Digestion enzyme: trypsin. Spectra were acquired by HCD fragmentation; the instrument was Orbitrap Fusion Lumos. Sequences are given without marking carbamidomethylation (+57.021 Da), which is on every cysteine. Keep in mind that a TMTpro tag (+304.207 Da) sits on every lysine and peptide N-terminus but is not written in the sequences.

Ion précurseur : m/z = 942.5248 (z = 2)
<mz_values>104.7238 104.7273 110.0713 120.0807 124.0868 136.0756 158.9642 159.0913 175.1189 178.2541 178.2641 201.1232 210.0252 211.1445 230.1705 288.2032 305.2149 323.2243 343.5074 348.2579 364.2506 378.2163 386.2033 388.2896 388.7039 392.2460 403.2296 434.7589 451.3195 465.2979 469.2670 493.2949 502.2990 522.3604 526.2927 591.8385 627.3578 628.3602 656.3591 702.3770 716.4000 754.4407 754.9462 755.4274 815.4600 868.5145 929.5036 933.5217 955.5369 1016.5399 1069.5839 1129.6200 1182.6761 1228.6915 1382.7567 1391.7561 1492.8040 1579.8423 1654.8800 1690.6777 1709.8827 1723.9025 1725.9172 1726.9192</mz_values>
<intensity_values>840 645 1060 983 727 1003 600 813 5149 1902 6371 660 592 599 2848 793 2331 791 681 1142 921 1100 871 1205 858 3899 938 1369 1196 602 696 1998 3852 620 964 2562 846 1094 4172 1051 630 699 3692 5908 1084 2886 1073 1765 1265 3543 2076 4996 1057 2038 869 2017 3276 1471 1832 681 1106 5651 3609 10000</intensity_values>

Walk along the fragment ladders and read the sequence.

Precursor m/z 942.5248 at 2+ works out to 1883.035 Da neutral mass.

y ladder from the C-terminus, baseline water + proton = 19.018:
y1 175.1189: +156.1011 = R
y3 403.2296: +228.1107 = a gap consistent with D + L/I, or E + V, or M + P
y4 502.2990: +99.0694 = V
y6 702.3770: +200.0780 = a gap consistent with A + E
y7 815.4600: +113.0830 = L/I
y8 929.5036: +114.0436 = N
y9 1016.5399: +87.0363 = S
y10 1129.6200: +113.0801 = L/I
y11 1228.6915: +99.0715 = V
y12 1391.7561: +163.0646 = Y
y13 1492.8040: +101.0479 = T
Remaining mass between the last y ion and MH+: 391.24 = S with the terminal +304.21

b ions, from the N-terminus, starting at a proton (1.007):
b1 392.2460: +391.2387 = S with the terminal +304.21
b2 493.2949: +101.0489 = T
b3 656.3591: +163.0642 = Y
b4 755.4274: +99.0683 = V
b5 868.5145: +113.0871 = L/I
b6 955.5369: +87.0224 = S
b7 1069.5839: +114.0470 = N
b8 1182.6761: +113.0922 = L/I
b10 1382.7567: +200.0806 = a gap consistent with A + E

Combined: STYVLSNL<200.0806>V<228.1107>R. These steps give only the mass of each gap. I and L are not distinguished.

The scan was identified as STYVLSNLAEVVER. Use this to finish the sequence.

200.0806 = AE (calculated 200.080)
228.1107 = VE (calculated 228.111)
The whole peptide comes to 1883.032 Da, against 1883.035 measured.

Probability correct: 0.99
Fragment ions: b4+ (755.4274) | y1+ (175.1189) | y10+ (1129.6200) | b3+ (656.3591) | b1+ (392.2460) | y4+ (502.2990) | y9+ (1016.5399) | y13+ (1492.8040) | b5+ (868.5145) | intact tag (305.2149) | b7+ (1069.5839) | y11+ (1228.6915) | y12+ (1391.7561) | b2+ (493.2949) | precursor-H2O++ (933.5217) | b6+ (955.5369) | a3+ (628.3602) | y7+ (815.4600) | y8+ (929.5036) | b8+ (1182.6761) | y6+ (702.3770) | imm. Y (136.0756) | y3+ (403.2296) | a1+ (364.2506) | y3-NH3+ (386.2033) | b10+ (1382.7567) | int LS (201.1232) | a2+ (465.2979)